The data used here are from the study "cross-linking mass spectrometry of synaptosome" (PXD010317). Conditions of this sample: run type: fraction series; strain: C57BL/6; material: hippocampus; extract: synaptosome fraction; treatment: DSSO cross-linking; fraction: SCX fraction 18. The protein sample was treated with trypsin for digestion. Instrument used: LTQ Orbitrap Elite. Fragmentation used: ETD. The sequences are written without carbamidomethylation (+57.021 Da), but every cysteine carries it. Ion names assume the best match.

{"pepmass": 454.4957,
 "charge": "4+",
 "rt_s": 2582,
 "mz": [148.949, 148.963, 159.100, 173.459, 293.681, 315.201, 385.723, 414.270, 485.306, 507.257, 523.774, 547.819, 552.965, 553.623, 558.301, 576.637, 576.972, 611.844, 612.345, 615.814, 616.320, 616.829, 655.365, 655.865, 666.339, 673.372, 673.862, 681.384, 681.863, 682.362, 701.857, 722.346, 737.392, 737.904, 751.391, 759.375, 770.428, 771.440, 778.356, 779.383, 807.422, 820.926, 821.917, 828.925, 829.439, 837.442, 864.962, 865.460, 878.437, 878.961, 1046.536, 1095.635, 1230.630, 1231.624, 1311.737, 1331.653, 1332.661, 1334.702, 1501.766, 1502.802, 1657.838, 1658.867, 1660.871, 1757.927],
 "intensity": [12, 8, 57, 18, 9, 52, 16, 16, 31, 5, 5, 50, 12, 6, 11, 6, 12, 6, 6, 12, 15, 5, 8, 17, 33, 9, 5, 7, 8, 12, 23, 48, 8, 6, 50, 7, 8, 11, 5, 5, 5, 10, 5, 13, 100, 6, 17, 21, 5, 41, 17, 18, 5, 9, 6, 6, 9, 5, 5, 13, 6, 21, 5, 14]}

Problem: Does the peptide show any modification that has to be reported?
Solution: Negative.

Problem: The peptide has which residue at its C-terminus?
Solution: Arginine, written R.

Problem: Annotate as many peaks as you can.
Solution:
- z1 +R, 159.100
- z2 +R, 315.201
- z3 +V, 414.270
- z4 +A, 485.306
- z5²⁺ +T, 293.681
- z7 +SP, 770.428
- z7²⁺, 385.723
- z10²⁺ +RPA, 547.819
- z11²⁺ +Q, 611.844
- z12²⁺ +S, 655.365
- z15²⁺ +SPY, 828.925
- z15³⁺, 552.965
- z16³⁺ +A, 576.637
- c5, 507.257
- c7 +SQ, 722.346
- c8 +R, 878.437
- c10 +PA, 1046.536
- c10²⁺, 523.774
- c12 +SP, 1230.630
- c12²⁺, 615.814
- c13 +T, 1331.653
- c13²⁺, 666.339
- c14²⁺ +A, 701.857
- c15 +V, 1501.766
- c15²⁺, 751.391
- c16²⁺ +R, 829.439
- z10+H, 1095.635
- z16³⁺+i, 576.972
- z11²⁺+i, 612.345
- c12²⁺+i, 616.320
- c13+i, 1332.661

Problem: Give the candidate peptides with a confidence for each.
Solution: AASPYSQRPASPTAVRR (0.99)

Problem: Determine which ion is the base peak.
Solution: The ion observed at m/z 829.439 is c16²⁺. It represents the first 16 residues (AASPYSQRPASPTAVR), charge 2+.